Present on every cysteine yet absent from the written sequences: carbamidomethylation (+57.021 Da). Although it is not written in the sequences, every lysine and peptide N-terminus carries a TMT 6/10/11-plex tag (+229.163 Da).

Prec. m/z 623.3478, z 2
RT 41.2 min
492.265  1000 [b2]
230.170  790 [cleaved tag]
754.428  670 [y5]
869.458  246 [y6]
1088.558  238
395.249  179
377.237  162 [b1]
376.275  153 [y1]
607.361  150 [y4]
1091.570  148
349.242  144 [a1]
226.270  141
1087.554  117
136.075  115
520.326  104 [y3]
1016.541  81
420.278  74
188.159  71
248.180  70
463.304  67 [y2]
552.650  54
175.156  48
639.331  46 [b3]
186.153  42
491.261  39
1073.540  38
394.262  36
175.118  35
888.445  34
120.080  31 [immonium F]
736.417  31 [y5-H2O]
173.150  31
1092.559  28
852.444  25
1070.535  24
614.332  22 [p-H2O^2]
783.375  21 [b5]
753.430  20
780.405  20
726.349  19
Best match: FN[Deamidated]FSGSK (99%)
Molecular formula: C52[13C]8H90N10[15N]2O16
Calculated monoisotopic mass: 1244.6807 Da
Share of listed intensity explained: 68%
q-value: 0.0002
Species: Homo sapiens
Neutral mass: 1244.681 Da
Residues the ladder does not order: none

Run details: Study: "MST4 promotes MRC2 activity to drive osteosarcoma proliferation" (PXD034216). The sample was taken from Homo sapiens. The sample: strain: SaOS-2; material: osteosarcoma cells; tmt mix: MST4 overexpression and empty vector control, three replicates each. Protein digestion was performed with trypsin. Instrument: Orbitrap Fusion (fragmentation by HCD).